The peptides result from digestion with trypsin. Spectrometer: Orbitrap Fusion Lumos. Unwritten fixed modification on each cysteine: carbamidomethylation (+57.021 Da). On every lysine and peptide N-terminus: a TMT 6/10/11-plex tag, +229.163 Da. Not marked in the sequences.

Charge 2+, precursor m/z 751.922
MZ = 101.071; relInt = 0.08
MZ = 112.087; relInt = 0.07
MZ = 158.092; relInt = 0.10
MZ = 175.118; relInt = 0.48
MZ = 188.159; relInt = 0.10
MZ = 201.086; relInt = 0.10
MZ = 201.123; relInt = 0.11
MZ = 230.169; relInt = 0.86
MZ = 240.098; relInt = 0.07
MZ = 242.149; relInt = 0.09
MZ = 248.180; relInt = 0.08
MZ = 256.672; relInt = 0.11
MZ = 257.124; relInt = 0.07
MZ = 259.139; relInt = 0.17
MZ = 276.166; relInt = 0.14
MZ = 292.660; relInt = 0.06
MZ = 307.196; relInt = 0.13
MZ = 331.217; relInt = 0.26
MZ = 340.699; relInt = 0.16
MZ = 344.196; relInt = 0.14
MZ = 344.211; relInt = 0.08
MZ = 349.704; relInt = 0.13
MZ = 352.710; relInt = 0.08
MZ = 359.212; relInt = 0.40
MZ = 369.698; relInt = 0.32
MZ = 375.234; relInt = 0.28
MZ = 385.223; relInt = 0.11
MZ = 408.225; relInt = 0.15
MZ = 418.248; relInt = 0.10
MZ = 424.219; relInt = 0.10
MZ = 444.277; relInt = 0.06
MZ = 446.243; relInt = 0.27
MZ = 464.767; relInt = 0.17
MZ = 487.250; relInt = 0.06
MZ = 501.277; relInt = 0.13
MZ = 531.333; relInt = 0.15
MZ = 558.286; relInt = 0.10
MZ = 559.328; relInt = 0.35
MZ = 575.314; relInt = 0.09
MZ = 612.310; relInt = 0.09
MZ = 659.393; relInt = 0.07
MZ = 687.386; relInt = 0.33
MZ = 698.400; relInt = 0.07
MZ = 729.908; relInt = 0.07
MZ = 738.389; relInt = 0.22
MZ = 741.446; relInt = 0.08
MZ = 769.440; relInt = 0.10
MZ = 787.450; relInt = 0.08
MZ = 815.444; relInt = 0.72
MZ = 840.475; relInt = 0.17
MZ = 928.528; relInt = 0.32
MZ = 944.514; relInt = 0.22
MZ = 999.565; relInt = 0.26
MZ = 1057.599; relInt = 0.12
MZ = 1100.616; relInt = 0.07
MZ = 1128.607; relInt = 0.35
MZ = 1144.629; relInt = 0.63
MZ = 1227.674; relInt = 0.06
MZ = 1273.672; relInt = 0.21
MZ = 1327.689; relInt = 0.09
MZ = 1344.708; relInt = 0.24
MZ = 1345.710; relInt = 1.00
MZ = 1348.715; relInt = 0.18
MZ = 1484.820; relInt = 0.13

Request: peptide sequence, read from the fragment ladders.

For the precursor at m/z 751.922 in charge state 2+, the neutral mass is 1501.829 Da.

The y-ion series, read from the C-terminus, with a start of 19.018 (water plus a proton):
y1 175.118: +156.100 = R
y2 276.166: +101.048 = T
y3 375.234: +99.068 = V
y5 575.314: +200.080 = possibly A + E (order not shown)
y? 944.514: +369.200 = a gap (residues unknown)
y? 1057.599: +113.085 = L/I
y? 1144.629: +87.030 = S
Remaining mass between the last y ion and MH+: 358.21 = E with the terminal +229.16

b series read N-terminus first; origin at a proton (1.007):
b1 359.212: +358.205 = E with the terminal +229.16
b2 446.243: +87.031 = S
b3 559.328: +113.085 = L/I
b4 687.386: +128.058 = Q
b5 815.444: +128.058 = Q
b6 928.528: +113.084 = L/I
b7 999.565: +71.037 = A
b8 1128.607: +129.042 = E
b9 1227.674: +99.067 = V
MH+ minus water minus the last b ion: 257.15 = possibly R + T (order not shown)

Calculated mass 1501.830 Da; matched peptide ESLQQLAEVTR. The mass differences alone cannot distinguish L from I.

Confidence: firm, 99%
Marked peaks:
101.07 → Imm-Q
112.09 → Imm-R-NH3
158.09 → y1-NH3
175.12 → y1
201.09 → int(AE)
201.12 → int(SL)
230.17 → intact tag
242.15 → int(LQ)
257.12 → int(QQ)
259.14 → y2-NH3
276.17 → y2
331.22 → a1
359.21 → b1
375.23 → y3
418.25 → a2
446.24 → b2
487.25 → y4-NH3
531.33 → a3
558.29 → y5-NH3
559.33 → b3
575.31 → y5
659.39 → a4
687.39 → b4
787.45 → a5
815.44 → b5
928.53 → b6
944.51 → y8
999.57 → b7
1057.60 → y9
1100.62 → a8
1128.61 → b8
1144.63 → y10
1227.67 → b9